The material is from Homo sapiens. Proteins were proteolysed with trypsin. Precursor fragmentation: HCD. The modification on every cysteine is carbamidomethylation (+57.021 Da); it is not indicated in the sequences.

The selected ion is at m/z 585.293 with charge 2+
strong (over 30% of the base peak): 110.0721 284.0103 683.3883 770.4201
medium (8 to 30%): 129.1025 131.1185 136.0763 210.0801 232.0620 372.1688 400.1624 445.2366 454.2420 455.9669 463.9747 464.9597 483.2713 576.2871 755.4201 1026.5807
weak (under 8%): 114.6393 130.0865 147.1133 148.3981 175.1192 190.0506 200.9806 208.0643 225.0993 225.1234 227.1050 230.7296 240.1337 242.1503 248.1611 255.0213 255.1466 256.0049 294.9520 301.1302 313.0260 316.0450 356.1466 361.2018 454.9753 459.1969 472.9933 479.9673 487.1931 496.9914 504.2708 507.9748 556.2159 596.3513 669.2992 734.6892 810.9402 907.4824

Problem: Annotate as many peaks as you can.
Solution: 175.1192 -> y1 +R | 483.2713 -> y4 +PNP | 596.3513 -> y5 +L | 683.3883 -> y6 +S | 770.4201 -> y7 +S | 907.4824 -> y8 +H | 454.2420 -> y8 2+ | 400.1624 -> b3 +(+42.01)-GYH | 487.1931 -> b4 +S | 255.1466 -> y2-NH3 | 445.2366 -> y8-H2O 2+ | 556.2159 -> b5-H2O | 669.2992 -> b6-H2O | 372.1688 -> a3 | 459.1969 -> a4 | 576.2871 -> precursor-H2O 2+ | 225.0993 -> int. HS | 301.1302 -> int. YH | 110.0721 -> imm H | 136.0763 -> imm Y

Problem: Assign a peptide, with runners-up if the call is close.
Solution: (+42.01)-GYHSSLPNPR, 0.99

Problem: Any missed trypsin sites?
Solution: Missed cleavages: none.

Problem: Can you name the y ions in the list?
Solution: y1, y4, y5, y6, y7 and y8.